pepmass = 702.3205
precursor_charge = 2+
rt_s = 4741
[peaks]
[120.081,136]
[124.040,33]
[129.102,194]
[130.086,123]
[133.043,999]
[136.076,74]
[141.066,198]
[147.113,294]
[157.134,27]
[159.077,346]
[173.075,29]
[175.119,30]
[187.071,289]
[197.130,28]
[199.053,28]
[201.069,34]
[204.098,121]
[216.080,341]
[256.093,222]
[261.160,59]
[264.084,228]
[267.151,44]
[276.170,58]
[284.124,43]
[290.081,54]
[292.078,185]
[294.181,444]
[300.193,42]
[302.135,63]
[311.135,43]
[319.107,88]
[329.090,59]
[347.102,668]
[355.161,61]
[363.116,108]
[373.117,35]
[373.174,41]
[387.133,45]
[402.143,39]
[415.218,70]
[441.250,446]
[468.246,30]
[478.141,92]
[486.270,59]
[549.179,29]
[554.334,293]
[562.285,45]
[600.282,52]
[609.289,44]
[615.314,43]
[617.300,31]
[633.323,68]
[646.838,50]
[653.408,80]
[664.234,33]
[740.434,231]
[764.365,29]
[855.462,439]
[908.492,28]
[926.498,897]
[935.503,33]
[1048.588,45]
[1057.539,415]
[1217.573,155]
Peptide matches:
1) GEC(cam)MADSVLFFK [99%]
Modified residues: carbamidomethylation on C3; Chemical formula: C62H94N14O19S2; Monoisotopic mass: 1402.6261 Da; Precursor mass error: +0.2 ppm; Measured neutral mass: 1402.626 Da
Peak labels:
y1	147.113
y2	294.181
y3	441.250
y4	554.334
y5	653.408
y6	740.434
y7	855.462
y8	926.498
y9	1057.539
y10	1217.573
y10++	609.289
b2	187.071
b3	347.102
b4	478.141
b5	549.179
y1-H2O	129.102
y1-NH3	130.086
y2-H2O	276.170
y8-H2O	908.492
y10-H2O++	600.282
b3-H2O	329.090
a2	159.077
a3	319.107
internal-LF	261.160
internal-C(cam)M-CO	264.084
internal-DSV-H2O	284.124
internal-EC(cam)	290.081
internal-C(cam)M	292.078
internal-SVL	300.193
internal-DSV	302.135
internal-C(cam)MA	363.116
internal-ADSV	373.174
internal-DSVL	415.218
immonium F	120.081
immonium C(cam)	133.043

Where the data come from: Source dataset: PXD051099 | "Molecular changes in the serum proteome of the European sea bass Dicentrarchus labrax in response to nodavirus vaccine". This sample is of Dicentrarchus labrax origin. The sample: material: blood serum. Digest: trypsin. Mass spectrometer: Orbitrap Exploris 480.